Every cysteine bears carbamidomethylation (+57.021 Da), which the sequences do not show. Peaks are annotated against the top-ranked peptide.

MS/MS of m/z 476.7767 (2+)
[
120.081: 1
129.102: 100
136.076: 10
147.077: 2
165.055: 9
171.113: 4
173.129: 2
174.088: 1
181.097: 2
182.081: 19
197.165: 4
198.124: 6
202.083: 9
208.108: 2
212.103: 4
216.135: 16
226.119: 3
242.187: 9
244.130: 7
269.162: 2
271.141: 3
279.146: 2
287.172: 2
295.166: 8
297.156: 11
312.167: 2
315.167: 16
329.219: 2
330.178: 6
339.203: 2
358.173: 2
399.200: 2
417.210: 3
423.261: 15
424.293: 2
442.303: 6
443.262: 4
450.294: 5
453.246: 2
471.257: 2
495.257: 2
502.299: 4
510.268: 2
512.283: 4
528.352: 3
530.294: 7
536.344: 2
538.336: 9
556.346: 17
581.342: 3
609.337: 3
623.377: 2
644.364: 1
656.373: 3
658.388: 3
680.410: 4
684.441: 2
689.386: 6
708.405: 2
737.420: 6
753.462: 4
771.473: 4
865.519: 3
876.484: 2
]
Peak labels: 182.081: y1, 295.166: y2, 423.261: y3, 536.344: y4, 623.377: y5, 737.420: y6, 865.519: y7, 216.135: b2, 330.178: b3, 417.210: b4, 530.294: b5, 658.388: b6, 771.473: b7, 198.124: b2-H2O, 312.167: b3-H2O, 399.200: b4-H2O, 512.283: b5-H2O, 753.462: b7-H2O, 502.299: a5, 297.156: int NSI-H2O, 315.167: int NSI, 329.219: int SIK, 442.303: int SIKL, 443.262: int KNSI, 136.076: Imm-Y
Possible peptides:
1. SKNSIKLY, 99%
Theoretical neutral mass: 951.5389 Da
Error: -0.1 ppm
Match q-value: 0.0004
Precursor neutral mass: 951.539 Da

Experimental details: The sample was sourced from Caenorhabditis elegans. Recorded for this sample: strain: syp-4::ha(ie29); gfp::cosa-1(meIs8); genotype: HA-tagged SYP-4, GFP-tagged COSA-1; material: meiotic nuclei from germline; time: young adult (48 hours after L1); medium: peptone-enriched nematode growth medium with E. coli OP50; treatment: bait: anti-HA antibody (SYP-4::HA); extract: anti-HA immunoprecipitation, in-gel digestion. Proteins were subjected to digestion with chymotrypsin.